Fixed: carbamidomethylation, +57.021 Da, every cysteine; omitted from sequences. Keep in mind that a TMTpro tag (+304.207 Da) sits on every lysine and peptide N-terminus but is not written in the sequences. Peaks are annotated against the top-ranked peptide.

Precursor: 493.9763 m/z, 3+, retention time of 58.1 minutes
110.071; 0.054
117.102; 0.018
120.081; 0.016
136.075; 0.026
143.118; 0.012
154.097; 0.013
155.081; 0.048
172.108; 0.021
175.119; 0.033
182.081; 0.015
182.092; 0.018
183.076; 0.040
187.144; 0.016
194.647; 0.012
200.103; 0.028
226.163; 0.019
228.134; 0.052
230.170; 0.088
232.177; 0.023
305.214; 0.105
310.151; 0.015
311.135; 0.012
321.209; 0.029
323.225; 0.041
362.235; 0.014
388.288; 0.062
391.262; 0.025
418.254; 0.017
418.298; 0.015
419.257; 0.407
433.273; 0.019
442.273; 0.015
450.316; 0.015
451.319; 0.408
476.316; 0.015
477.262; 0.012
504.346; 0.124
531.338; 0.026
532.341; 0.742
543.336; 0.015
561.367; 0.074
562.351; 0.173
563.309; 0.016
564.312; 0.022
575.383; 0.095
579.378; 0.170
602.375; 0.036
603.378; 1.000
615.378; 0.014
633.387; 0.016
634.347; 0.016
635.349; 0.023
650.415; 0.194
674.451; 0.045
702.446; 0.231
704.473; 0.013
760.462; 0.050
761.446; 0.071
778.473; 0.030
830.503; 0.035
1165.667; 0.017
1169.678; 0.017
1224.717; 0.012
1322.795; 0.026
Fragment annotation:
m/z 451.319: y1+ +K
m/z 226.163: y1++
m/z 579.378: y2+ +Q
m/z 650.415: y3+ +A
m/z 778.473: y4+ +Q
m/z 531.338: y7++ +LAV
m/z 419.257: b1+ +N
m/z 532.341: b2+ +L
m/z 603.378: b3+ +A
m/z 702.446: b4+ +V
m/z 830.503: b5+ +Q
m/z 561.367: y2-H2O+
m/z 562.351: y2-NH3+
m/z 633.387: y3-NH3+
m/z 760.462: y4-H2O+
m/z 761.446: y4-NH3+
m/z 391.262: a1+
m/z 504.346: a2+
m/z 575.383: a3+
m/z 674.451: a4+
m/z 172.108: internal QA-CO
m/z 200.103: internal QA
m/z 228.134: internal VQ
m/z 305.214: whole tag
Candidates, best first:
- NLAVQAQK, probability 99%
Chemical formula: C53[13C]14H116N14[15N]4O18
Intensity explained: 81%
Backbone bonds with an ion: 7 of 7
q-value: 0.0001
Organism: Mus musculus
Precursor neutral mass: 1478.907 Da
Order not shown by the fragments: none

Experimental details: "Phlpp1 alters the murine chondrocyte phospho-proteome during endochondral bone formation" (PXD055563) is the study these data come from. The specimen is from Mus musculus. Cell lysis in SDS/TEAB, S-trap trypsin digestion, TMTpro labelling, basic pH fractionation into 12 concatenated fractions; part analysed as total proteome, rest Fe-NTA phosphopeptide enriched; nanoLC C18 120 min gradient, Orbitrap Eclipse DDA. Proteolysis: trypsin.